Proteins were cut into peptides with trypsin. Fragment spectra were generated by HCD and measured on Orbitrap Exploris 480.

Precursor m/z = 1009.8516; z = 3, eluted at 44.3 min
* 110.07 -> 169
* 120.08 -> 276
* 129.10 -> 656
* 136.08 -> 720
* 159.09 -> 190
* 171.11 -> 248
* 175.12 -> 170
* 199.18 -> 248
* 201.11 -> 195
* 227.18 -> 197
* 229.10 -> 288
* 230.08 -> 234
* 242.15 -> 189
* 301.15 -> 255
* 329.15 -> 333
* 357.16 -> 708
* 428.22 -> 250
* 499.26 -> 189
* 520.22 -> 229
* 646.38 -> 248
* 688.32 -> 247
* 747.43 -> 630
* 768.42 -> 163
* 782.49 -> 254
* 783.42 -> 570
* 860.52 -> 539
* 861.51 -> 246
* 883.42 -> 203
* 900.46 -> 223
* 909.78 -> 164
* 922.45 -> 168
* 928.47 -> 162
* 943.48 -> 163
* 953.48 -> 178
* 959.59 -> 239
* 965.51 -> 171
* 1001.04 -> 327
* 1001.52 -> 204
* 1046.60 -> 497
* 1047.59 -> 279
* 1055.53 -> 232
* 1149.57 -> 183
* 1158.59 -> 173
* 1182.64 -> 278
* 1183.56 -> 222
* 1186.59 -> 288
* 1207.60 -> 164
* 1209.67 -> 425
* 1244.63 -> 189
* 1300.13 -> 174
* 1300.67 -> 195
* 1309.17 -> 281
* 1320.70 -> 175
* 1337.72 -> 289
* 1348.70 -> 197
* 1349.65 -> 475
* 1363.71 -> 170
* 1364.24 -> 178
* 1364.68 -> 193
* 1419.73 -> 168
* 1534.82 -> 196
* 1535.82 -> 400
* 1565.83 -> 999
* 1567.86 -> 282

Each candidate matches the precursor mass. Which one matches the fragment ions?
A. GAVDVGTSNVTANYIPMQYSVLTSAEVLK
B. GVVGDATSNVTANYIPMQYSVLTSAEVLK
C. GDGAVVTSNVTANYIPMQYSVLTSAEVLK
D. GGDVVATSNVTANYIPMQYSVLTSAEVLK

Select D (GGDVVATSNVTANYIPMQYSVLTSAEVLK).

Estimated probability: 0.99
Fragment assignments:
646.38 y6
747.43 y7 +T
860.52 y8 +L
959.59 y9 +V
1046.60 y10 +S
1209.67 y11 +Y
1337.72 y12 +Q
1565.83 y14 +PM
783.42 y14++
1300.67 y24++
230.08 b3 +GGD
329.15 b4 +V
428.22 b5 +V
499.26 b6 +A
900.46 b10
1186.59 b13 +TAN
1349.65 b14 +Y
129.10 y1-H2O
1320.70 y12-NH3
1055.53 y19-H2O++
883.42 b10-NH3
301.15 a4
1158.59 a13
171.11 int. VA
201.11 int. PM-CO
229.10 int. PM
357.16 int. PMQ
520.22 int. PMQY
136.08 immonium Y